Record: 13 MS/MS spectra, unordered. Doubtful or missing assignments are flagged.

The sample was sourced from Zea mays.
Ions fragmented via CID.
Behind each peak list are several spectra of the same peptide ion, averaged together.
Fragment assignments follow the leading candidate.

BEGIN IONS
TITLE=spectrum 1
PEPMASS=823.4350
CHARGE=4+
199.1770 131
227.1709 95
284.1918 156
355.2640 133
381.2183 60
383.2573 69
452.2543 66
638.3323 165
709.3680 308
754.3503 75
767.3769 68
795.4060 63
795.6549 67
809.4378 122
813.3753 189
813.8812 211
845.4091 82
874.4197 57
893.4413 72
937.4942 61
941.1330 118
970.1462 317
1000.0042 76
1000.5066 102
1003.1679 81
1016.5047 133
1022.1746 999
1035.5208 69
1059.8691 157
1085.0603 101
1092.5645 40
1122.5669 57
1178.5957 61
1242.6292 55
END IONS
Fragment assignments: 381.2183 y3, 452.2543 y4, 638.3323 y5, 709.3680 y6, 1122.5669 y9, 1000.0042 y18++, 941.1330 y26+++, 970.1462 y27+++, 1003.1679 y28+++, 1022.1746 y29+++, 1059.8691 y30+++, 227.1709 b2, 284.1918 b3, 383.2573 b4, 1035.5208 b21++, 1085.0603 b22++, 1016.5047 b29+++, 199.1770 a2, 355.2640 a4, 1000.5066 y18++ isotope
ID: IIGVSGTSHQQLATLSGHQGPVWQVAWAHPK, probability 0.90
Formula: C149H228N44O41; Calculated mass: 3289.7109 Da; Backbone bonds with an ion: 13 of 30; Residues whose order the peaks leave open: G6-A13, T14-P21, W23-V25, P30-K31

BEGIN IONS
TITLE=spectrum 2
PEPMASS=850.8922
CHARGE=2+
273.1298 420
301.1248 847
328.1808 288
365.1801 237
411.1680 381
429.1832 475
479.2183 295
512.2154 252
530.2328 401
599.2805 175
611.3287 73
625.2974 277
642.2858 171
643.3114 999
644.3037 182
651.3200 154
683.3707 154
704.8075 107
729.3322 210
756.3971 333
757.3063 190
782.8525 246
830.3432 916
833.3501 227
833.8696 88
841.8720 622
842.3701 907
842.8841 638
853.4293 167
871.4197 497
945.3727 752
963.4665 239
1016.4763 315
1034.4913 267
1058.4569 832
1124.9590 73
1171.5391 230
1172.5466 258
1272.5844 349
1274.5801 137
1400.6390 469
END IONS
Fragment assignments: 365.1801 y3, 479.2183 y4, 642.2858 y5, 830.3432 y7, 945.3727 y8, 1058.4569 y9, 1171.5391 y10, 1272.5844 y11, 1400.6390 y12, 301.1248 b2, 429.1832 b3, 530.2328 b4, 643.3114 b5, 756.3971 b6, 871.4197 b7, 411.1680 b3-H2O, 512.2154 b4-H2O, 625.2974 b5-H2O, 273.1298 a2, 841.8720 prec-H2O++, 842.3701 prec-NH3++, 644.3037 b5 isotope, 842.8841 prec-NH3++ isotope, 1172.5466 y10 isotope
ID: HYQTIIDGMYNSMK, probability 0.99
Formula: C74H113N19O23S2; Calculated mass: 1699.7698 Da; Backbone bonds with an ion: 9 of 13; Residues whose order the peaks leave open: H1-Y2, G8-M9, S12-K14

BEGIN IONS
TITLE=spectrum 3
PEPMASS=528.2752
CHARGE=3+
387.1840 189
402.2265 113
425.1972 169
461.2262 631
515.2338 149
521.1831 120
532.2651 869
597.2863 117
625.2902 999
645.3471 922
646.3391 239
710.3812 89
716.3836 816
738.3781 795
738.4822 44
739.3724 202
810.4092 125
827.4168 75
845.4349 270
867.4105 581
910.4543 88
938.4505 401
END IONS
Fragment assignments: 461.2262 y4, 532.2651 y5, 645.3471 y6, 716.3836 y7, 845.4349 y8, 625.2902 b5, 738.3781 b6, 867.4105 b7, 938.4505 b8, 387.1840 y3-NH3, 515.2338 y5-NH3, 827.4168 y8-H2O, 597.2863 a5, 710.3812 a6, 910.4543 a8, 739.3724 b6 isotope
ID: KFGYELEALAGQEK, probability 0.90
Formula: C72H111N17O23; Calculated mass: 1581.8039 Da; Backbone bonds with an ion: 6 of 13; Residues whose order the peaks leave open: K1-E5, G11-K14

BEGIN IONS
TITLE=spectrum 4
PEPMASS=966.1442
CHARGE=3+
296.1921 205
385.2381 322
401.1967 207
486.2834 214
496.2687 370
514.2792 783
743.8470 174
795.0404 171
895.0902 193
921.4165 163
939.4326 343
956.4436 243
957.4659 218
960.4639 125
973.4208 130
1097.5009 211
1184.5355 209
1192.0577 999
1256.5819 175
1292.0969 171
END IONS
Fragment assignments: 939.4326 y8, 1097.5009 y10, 1184.5355 y11, 1192.0577 y23++, 1256.5819 y24++, 1292.0969 y25++, 385.2381 b4, 514.2792 b5, 921.4165 y8-H2O, 296.1921 b3-H2O, 496.2687 b5-H2O, 486.2834 a5, 960.4639 prec-NH3+++, 401.1967 internal-TVAE
ID: ITVAEPTADAMDTAVLISGTPEQMHAAR, probability 0.60; else another sequence or form, probability 0.40

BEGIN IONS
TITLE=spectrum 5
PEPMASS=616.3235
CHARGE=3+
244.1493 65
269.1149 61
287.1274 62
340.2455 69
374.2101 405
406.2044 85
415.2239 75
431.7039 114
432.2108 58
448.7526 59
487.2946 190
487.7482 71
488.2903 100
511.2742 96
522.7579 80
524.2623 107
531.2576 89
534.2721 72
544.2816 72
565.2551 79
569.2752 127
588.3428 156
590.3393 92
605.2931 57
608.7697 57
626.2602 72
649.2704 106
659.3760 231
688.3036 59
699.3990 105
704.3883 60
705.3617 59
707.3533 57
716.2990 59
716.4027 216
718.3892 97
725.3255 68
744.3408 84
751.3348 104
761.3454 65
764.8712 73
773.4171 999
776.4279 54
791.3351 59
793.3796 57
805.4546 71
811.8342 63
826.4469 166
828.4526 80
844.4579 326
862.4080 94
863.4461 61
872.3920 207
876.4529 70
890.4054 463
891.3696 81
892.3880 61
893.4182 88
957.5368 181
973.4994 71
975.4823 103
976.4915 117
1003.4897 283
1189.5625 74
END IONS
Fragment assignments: 374.2101 y4, 487.2946 y5, 244.1493 y5++, 588.3428 y6, 659.3760 y7, 716.4027 y8, 773.4171 y9, 844.4579 y10, 957.5368 y11, 569.2752 b5, 890.4054 b8, 1003.4897 b9, 826.4469 y10-H2O, 725.3255 b7-H2O, 872.3920 b8-H2O, 862.4080 a8, 975.4823 a9, 287.1274 internal-GGAT, 488.2903 y5 isotope, 976.4915 a9 isotope
ID: GVFQHSSFLAGGATIAAGR, probability 0.99
Formula: C82H127N25O24; Calculated mass: 1845.9486 Da; Backbone bonds with an ion: 9 of 18; Residues whose order the peaks leave open: G1-H5, S6-F8, A16-R19

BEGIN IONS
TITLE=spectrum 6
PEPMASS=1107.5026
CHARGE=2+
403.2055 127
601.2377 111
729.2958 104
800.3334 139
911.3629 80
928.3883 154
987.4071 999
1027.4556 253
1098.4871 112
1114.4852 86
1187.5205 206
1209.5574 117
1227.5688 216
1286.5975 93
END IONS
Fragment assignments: 403.2055 y3, 987.4071 y9, 1187.5205 y11, 1286.5975 y12, 601.2377 b5, 729.2958 b7, 800.3334 b8, 928.3883 b9, 1027.4556 b10, 1114.4852 b11, 1227.5688 b12, 911.3629 b9-NH3, 1209.5574 b12-H2O, 1098.4871 prec-H2O++
ID: LEENDGAAQVSLPGDDEAPMR, probability 0.90
Formula: C90H144N26O37S; Calculated mass: 2212.9906 Da; Backbone bonds with an ion: 8 of 20; Residues whose order the peaks leave open: L1-D5, G6-A7, P13-A18, P19-R21

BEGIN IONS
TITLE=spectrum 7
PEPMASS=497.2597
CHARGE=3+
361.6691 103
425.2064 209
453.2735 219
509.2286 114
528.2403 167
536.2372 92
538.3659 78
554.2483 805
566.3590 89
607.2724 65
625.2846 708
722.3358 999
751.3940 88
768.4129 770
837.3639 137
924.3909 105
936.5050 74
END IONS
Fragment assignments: 425.2064 y3, 554.2483 y4, 625.2846 y5, 722.3358 y6, 361.6691 y6++, 837.3639 y7, 924.3909 y8, 453.2735 b4, 566.3590 b5, 768.4129 b7, 936.5050 b9, 536.2372 y4-H2O, 607.2724 y5-H2O, 751.3940 b7-NH3, 538.3659 a5
ID: KIPNLSDPAEYSR, probability 0.99
Formula: C65H104N18O22; Calculated mass: 1488.7573 Da; Backbone bonds with an ion: 7 of 12; Residues whose order the peaks leave open: K1-N4, Y11-R13

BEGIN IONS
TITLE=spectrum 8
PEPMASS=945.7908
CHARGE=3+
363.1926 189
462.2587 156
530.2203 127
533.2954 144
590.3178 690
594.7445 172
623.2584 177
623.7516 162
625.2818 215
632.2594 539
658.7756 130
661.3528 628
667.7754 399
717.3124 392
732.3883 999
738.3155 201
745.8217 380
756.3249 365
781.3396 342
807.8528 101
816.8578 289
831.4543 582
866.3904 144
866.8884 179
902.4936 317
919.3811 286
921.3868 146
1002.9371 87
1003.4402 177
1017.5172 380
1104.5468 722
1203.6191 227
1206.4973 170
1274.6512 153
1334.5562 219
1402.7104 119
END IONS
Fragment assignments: 363.1926 y3, 462.2587 y4, 533.2954 y5, 590.3178 y6, 661.3528 y7, 732.3883 y8, 831.4543 y9, 902.4936 y10, 1017.5172 y11, 1104.5468 y12, 1203.6191 y13, 1274.6512 y14, 1402.7104 y16, 625.2818 b6, 756.3249 b7, 919.3811 b8, 1206.4973 b11, 632.2594 b12++, 1334.5562 b13, 667.7754 b13++, 717.3124 b14++, 745.8217 b15++, 781.3396 b16++, 816.8578 b17++, 866.3904 b18++, 1002.9371 b21++, 738.3155 b7-H2O, 530.2203 b10-H2O++, 594.7445 b11-H2O++, 623.2584 b12-H2O++, 658.7756 b13-H2O++, 807.8528 b17-H2O++, 623.7516 b12-H2O++ isotope, 866.8884 b18++ isotope, 1003.4402 b21++ isotope
ID: HIDTASMYGTEGAVGAAVSDAVAAGAVTSR, probability 0.99
Formula: C118H191N35O44S; Calculated mass: 2834.3505 Da; Backbone bonds with an ion: 20 of 29; Residues whose order the peaks leave open: H1-S6, G9-E11, T28-R30

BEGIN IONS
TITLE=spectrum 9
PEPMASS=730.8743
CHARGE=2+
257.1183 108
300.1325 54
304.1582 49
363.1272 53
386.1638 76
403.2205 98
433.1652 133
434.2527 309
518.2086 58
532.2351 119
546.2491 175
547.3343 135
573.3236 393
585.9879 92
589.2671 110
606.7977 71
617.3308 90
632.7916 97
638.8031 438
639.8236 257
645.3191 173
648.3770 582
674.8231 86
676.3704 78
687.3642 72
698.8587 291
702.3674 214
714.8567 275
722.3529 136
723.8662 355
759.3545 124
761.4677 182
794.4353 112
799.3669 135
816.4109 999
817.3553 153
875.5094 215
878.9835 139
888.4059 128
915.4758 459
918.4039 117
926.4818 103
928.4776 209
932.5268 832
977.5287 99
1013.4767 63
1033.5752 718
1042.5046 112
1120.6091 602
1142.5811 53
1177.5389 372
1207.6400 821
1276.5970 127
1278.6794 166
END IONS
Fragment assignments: 304.1582 y2, 403.2205 y3, 573.3236 y5, 702.3674 y6, 816.4109 y7, 915.4758 y8, 1177.5389 y10, 589.2671 y10++, 1276.5970 y11, 638.8031 y11++, 546.2491 b5, 645.3191 b6, 759.3545 b7, 888.4059 b8, 799.3669 y7-NH3, 606.7977 y11-CH4SO++, 617.3308 a6, 698.8587 prec-CH4SO++, 722.3529 prec-NH3++, 433.1652 internal-AVDM(ox)
ID: IAVDM(ox)VNEGLVER, probability 0.99
Formula: C61H105N17O22S; Calculated mass: 1459.7341 Da; Backbone bonds with an ion: 8 of 12; Residues whose order the peaks leave open: I1-A2, D4-M5, G9-L10, E12-R13

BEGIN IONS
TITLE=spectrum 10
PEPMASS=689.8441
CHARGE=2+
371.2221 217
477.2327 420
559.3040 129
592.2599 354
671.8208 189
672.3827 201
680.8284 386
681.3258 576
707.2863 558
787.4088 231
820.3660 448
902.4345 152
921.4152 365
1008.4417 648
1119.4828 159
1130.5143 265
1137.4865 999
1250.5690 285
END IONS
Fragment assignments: 477.2327 y5, 592.2599 y6, 707.2863 y7, 820.3660 y8, 921.4152 y9, 1008.4417 y10, 1137.4865 y11, 1250.5690 y12, 371.2221 b3, 559.3040 b5, 672.3827 b6, 787.4088 b7, 902.4345 b8, 1119.4828 y11-H2O, 1130.5143 b11-NH3, 680.8284 prec-H2O++, 681.3258 prec-NH3++
ID: KIESTIDDSTGGR, probability 0.99
Formula: C55H95N17O24; Calculated mass: 1377.6736 Da; Backbone bonds with an ion: 8 of 12; Residues whose order the peaks leave open: S9-R13

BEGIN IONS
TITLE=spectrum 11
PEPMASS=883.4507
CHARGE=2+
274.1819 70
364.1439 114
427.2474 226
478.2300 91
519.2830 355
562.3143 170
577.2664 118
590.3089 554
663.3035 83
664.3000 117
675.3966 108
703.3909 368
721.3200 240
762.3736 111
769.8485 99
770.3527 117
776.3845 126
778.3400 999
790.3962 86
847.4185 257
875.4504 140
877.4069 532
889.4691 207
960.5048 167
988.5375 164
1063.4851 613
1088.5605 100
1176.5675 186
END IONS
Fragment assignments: 274.1819 y2, 577.2664 y5, 664.3000 y6, 721.3200 y7, 778.3400 y8, 877.4069 y9, 1063.4851 y10, 1176.5675 y11, 770.3527 y14++, 427.2474 b4, 590.3089 b5, 703.3909 b6, 889.4691 b7, 988.5375 b8, 562.3143 a5, 675.3966 a6, 364.1439 internal-AEY
ID: IIAEYIWVGGSGMDVR, probability 0.99
Formula: C80H124N20O23S; Calculated mass: 1764.8869 Da; Backbone bonds with an ion: 10 of 15; Residues whose order the peaks leave open: A3-E4, G12-D14, V15-R16

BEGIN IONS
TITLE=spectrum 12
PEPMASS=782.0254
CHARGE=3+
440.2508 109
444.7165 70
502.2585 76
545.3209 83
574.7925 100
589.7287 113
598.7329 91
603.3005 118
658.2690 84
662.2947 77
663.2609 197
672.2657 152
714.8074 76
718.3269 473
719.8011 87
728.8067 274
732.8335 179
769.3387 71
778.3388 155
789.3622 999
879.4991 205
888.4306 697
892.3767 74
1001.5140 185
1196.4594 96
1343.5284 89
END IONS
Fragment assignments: 603.3005 y5, 718.3269 y6, 789.3622 y7, 888.4306 y8, 444.7165 y8++, 1001.5140 y9, 574.7925 y10++, 502.2585 b4, 662.2947 b5, 892.3767 b7, 1196.4594 b10, 598.7329 b10++, 1343.5284 b11, 672.2657 b11++, 728.8067 b12++, 778.3388 b13++, 589.7287 b10-H2O++, 663.2609 b11-H2O++, 719.8011 b12-H2O++, 769.3387 b13-H2O++
ID: KMELC(cam)ETC(cam)GSFLVADDALER, probability 0.90
Formula: C97H158N26O35S3; Calculated mass: 2343.0545 Da; Backbone bonds with an ion: 9 of 19; Residues whose order the peaks leave open: K1-L4, E6-T7, C8-S10, D16-R20

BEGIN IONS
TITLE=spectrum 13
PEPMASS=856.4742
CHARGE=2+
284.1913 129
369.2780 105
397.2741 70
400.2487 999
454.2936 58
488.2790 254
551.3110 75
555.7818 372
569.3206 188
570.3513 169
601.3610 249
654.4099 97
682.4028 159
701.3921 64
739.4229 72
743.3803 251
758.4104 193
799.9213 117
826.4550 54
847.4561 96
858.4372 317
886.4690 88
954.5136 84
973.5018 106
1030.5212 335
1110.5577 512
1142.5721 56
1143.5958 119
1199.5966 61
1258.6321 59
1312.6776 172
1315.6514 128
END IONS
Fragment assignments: 400.2487 y4, 570.3513 y6, 701.3921 y7, 758.4104 y8, 886.4690 y9, 973.5018 y10, 1030.5212 y11, 1143.5958 y12, 1258.6321 y13, 1315.6514 y14, 743.3803 y16++, 799.9213 y17++, 284.1913 b3, 397.2741 b4, 454.2936 b5, 569.3206 b6, 682.4028 b7, 739.4229 b8, 826.4550 b9, 954.5136 b10, 1142.5721 b12, 1199.5966 b13, 1312.6776 b14, 551.3110 b6-H2O, 369.2780 a4, 654.4099 a7, 847.4561 prec-H2O++
ID: ILGLGDLGSQGMGIPVGK, probability 0.99
Formula: C75H130N20O23S; Calculated mass: 1710.9338 Da; Backbone bonds with an ion: 14 of 17; Residues whose order the peaks leave open: P15-K18